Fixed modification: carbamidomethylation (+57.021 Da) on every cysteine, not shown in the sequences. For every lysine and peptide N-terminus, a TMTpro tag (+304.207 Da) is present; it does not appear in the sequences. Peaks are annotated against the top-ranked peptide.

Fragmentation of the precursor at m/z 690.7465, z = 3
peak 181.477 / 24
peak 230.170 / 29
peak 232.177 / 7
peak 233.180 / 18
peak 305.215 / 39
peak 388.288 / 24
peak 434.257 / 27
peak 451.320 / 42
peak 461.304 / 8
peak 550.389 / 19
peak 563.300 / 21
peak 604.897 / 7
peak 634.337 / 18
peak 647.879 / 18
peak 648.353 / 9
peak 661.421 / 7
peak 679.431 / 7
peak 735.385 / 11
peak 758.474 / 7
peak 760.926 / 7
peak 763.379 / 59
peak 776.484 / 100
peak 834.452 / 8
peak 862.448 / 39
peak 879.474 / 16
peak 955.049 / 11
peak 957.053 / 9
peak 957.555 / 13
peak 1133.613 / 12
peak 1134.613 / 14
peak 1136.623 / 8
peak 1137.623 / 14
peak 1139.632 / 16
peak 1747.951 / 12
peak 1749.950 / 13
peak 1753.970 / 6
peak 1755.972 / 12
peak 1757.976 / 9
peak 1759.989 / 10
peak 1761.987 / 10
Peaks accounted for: y1 451.320, y2 550.389, y3 679.431, y4 776.484, y5++ 604.897, b1 434.257, b2 563.300, b3 634.337, b4 763.379, b5 862.448, b6++ 647.879, b8++ 760.926, y3-H2O 661.421, y4-H2O 758.474, a4 735.385, a5 834.452, cleaved tag 305.215
Putative peptide: EEAEVKPEVK
Posterior probability: 99%
PTMs: only the fixed ones
Theoretical neutral mass: 2069.2190 Da
Backbone bonds with an ion: 9 of 9
Observed mass: 2069.218 Da

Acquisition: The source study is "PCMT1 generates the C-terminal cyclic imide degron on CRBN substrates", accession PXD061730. The study covers Homo sapiens and Mus musculus. Experimental condition: run type: fraction series; material: hippocampus; tmt channels: wild type and Crbn knockout mice (4 each); fraction: 14. The protease used was trypsin. The fragmentation method was HCD, and the measurements were made on Orbitrap Eclipse.